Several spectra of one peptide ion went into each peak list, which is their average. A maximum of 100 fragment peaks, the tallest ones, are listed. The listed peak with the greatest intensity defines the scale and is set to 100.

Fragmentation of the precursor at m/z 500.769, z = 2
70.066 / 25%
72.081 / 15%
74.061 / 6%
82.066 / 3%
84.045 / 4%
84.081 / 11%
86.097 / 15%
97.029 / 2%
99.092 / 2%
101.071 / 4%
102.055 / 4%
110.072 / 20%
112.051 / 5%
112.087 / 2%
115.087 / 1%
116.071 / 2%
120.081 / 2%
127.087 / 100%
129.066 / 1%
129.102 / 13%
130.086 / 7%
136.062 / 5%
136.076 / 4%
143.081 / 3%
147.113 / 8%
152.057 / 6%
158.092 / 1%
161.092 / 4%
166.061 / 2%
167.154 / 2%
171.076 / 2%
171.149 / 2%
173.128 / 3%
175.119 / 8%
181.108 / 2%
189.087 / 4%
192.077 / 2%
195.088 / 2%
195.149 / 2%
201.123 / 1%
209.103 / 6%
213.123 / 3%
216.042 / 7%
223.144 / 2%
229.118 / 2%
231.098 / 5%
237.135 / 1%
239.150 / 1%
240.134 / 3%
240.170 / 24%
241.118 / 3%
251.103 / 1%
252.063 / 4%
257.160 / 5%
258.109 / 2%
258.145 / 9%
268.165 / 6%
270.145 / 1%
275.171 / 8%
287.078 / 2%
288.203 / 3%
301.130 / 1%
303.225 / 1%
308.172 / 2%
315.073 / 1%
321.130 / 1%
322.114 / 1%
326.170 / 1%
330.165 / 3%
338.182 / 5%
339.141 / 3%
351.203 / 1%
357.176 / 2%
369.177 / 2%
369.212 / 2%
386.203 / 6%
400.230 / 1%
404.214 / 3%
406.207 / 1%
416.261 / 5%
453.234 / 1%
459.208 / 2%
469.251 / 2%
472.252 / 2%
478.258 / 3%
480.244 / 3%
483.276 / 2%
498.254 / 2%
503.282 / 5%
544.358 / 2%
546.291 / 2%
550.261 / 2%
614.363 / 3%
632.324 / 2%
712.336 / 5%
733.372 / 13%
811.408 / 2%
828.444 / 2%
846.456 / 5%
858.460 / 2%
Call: (cam)-PLTEVEQK (near certain, 99%)
Residues whose order the peaks leave open: none
Annotation: {"70.066": "immonium P", "72.081": "immonium V", "74.061": "immonium T", "84.045": "immonium E-H2O", "84.081": "immonium K-NH3", "86.097": "immonium L/I", "101.071": "immonium Q", "102.055": "immonium E", "127.087": "a1", "129.102": "y1-H2O", "130.086": "y1-NH3", "147.113": "y1", "201.123": "internal EV-CO", "229.118": "internal EV", "231.098": "internal TE", "240.170": "a2", "257.160": "y2-H2O", "258.109": "internal EQ", "258.145": "y2-NH3", "268.165": "b2", "275.171": "y2", "330.165": "internal TEV", "351.203": "b3-H2O", "357.176": "internal VEQ", "369.212": "b3", "386.203": "y3-H2O", "404.214": "y3", "459.208": "internal TEVE", "480.244": "b4-H2O", "498.254": "b4", "503.282": "y4", "632.324": "y5", "733.372": "y6", "828.444": "y7-H2O", "846.456": "y7"}

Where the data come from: Sample: Escherichia coli. The fragmentation method was HCD.